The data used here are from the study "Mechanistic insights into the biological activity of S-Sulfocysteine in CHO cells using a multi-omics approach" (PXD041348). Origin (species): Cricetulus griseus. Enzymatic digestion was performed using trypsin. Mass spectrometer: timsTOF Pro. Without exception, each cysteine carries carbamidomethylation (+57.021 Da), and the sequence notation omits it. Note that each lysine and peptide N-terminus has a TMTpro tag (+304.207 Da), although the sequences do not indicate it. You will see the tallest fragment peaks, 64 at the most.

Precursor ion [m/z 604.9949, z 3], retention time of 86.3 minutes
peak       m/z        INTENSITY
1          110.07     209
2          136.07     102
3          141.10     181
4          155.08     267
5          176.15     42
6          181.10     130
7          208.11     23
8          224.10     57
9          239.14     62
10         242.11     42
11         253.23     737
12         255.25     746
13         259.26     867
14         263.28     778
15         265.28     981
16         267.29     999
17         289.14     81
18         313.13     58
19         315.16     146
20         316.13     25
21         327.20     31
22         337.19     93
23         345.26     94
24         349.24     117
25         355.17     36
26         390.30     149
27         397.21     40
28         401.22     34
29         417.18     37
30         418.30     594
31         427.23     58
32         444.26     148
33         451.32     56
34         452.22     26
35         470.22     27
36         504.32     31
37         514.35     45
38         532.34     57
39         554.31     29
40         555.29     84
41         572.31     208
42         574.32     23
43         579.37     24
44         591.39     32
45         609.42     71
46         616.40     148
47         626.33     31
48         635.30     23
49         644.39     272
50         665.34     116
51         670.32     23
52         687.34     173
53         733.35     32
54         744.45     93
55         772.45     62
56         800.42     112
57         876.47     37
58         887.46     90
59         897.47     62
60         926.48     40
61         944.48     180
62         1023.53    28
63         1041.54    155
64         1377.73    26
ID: LPEQPGSLDQPATR, probability 0.99
PTMs: only the fixed ones
Elemental formula: C72[13C]7H130N20[15N]2O26
Calculated monoisotopic mass: 1811.9702 Da
Precursor error: -4.0 ppm
Cleavages seen: 9 of 13
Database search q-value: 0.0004
Measured neutral mass: 1811.963 Da
Stretches of unproven order: P2-E3, P11-R14
Annotation:
242.11  int. PGS
390.30  a1
418.30  b1
427.23  y4-NH3
444.26  y4
470.22  int. PGSLD
554.31  y5-H2O
555.29  y5-NH3
572.31  y5
616.40  a3
644.39  b3
670.32  y6-NH3
687.34  y6
744.45  a4
772.45  b4
800.42  y7
887.46  y8
926.48  y9-H2O
944.48  y9
1023.53  y10-H2O
1041.54  y10